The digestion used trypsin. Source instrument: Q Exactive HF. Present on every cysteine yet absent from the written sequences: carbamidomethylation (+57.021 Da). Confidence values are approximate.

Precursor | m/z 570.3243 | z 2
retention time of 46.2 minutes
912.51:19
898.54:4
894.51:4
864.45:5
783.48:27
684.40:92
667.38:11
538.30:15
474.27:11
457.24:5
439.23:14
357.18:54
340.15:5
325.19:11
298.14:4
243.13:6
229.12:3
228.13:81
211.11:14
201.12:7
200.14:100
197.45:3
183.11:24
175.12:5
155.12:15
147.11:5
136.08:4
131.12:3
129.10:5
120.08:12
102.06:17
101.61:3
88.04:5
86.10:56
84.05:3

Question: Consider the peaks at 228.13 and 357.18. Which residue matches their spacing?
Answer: The spacing comes out at 129.05. That corresponds to glutamate (E), residue mass 129.04.

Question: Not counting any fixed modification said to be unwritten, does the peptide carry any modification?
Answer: No, nothing to report.

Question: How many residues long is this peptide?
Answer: Number of residues: 10.

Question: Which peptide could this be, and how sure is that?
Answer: NLEVPLNNVK (0.99)

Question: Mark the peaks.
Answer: 147.11: y1 | 474.27: y4 | 684.40: y6 | 783.48: y7 | 912.51: y8 | 228.13: b2 | 357.18: b3 | 129.10: y1-H2O | 457.24: y4-NH3 | 667.38: y6-NH3 | 894.51: y8-H2O | 211.11: b2-NH3 | 340.15: b3-NH3 | 200.14: a2 | 201.12: int. EV-CO | 229.12: int. EV | 243.13: int. LE | 325.19: int. PLN | 439.23: int. PLNN | 538.30: int. PLNNV | 84.05: Imm-E-H2O | 86.10: Imm-L/I | 102.06: Imm-E

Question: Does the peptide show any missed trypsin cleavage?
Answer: None.